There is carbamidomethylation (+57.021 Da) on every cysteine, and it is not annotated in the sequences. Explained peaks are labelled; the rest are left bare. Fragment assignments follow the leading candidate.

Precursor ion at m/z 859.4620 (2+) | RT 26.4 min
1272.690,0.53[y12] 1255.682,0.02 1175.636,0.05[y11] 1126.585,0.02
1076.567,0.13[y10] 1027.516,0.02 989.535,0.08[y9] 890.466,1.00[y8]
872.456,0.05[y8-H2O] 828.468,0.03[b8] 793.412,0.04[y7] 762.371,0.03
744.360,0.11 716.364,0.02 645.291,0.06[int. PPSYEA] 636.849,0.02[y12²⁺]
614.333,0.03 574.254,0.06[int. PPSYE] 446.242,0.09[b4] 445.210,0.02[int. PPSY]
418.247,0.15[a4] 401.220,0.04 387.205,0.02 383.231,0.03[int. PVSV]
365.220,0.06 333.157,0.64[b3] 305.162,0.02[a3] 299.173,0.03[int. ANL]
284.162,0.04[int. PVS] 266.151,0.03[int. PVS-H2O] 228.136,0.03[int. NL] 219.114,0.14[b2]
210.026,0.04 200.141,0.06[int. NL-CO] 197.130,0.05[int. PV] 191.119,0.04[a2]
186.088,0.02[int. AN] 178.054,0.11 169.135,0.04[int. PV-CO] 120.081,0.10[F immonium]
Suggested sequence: FANLPVSVPPSYEAVK (prob. 0.99)
PTMs: none
Formula: C81H124N18O23
Calculated monoisotopic mass: 1716.9087 Da
Error: +0.5 ppm
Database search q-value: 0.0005
From protein: Threonine synthase (KsCSTR_15440, Q1Q1K9)
Location: 418-433
Species: Kuenenia stuttgartiensis
Precursor neutral mass: 1716.909 Da
Order not shown by the fragments: F1-A2, P10-K16

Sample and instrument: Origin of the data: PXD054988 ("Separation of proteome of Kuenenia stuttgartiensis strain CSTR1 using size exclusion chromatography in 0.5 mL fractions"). Source species: Candidatus Kuenenia stuttgartensis. Sample conditions: run type: fraction series; strain: CSTR1; material: cell extract; extract: size exclusion fraction F17 (0.5 mL); fraction: F17. Digestion: trypsin. Mass spectrometer: Orbitrap Fusion. Fragmentation method: HCD.